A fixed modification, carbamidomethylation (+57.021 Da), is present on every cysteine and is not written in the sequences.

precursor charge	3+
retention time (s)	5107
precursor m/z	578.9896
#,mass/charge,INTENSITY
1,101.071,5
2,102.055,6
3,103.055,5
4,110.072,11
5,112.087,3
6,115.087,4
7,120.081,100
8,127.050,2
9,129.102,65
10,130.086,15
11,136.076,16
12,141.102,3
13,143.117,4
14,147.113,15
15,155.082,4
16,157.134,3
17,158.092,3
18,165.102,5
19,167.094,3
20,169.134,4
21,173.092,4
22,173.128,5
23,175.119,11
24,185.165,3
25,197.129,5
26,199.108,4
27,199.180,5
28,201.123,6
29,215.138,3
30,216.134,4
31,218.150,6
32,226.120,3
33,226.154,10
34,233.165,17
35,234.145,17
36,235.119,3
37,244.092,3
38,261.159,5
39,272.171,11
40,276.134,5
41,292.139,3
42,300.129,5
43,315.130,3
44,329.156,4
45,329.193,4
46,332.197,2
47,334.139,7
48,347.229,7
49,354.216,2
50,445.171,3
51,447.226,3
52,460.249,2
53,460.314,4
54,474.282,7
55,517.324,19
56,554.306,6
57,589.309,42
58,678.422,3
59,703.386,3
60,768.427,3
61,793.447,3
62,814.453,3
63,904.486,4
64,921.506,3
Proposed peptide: FLGRDPKQDAFLLSK
Reliability: very high, 99%
Modifications: none
Calculated mass: 1733.9465 Da
Bond coverage: 10 of 14
From protein: Thimet oligopeptidase (THOP1, P52888)
Precursor neutral mass: 1733.947 Da
Order not shown by the fragments: F1-L2, G3-R4, P6-K7, A10-F11
Fragment assignments: 120.081 imm(F), 129.102 y1-H2O+, 589.309 b5+, 233.165 a2+, 234.145 y2+, 130.086 y1-NH3+, 147.113 y1+, 226.154 internal PK, 474.282 b4+, 334.139 internal DAF, 347.229 y3+, 201.123 internal LS, 261.159 b2+, 173.128 internal LS-CO, 101.071 imm(Q), 216.134 y2-H2O+, 904.486 y8-NH3+, 460.314 y4+, 329.156 internal GRD, 315.130 internal QDA, 793.447 y7+, 921.506 y8+, 244.092 internal QD, 112.087 imm(R-NH3), 447.226 internal DAFL, 814.453 b7+, 678.422 y6+, 354.216 internal PKQ, 332.197 internal AFL

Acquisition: The specimen is from Homo sapiens. Protein cleavage by trypsin. Fragmentation was done with HCD.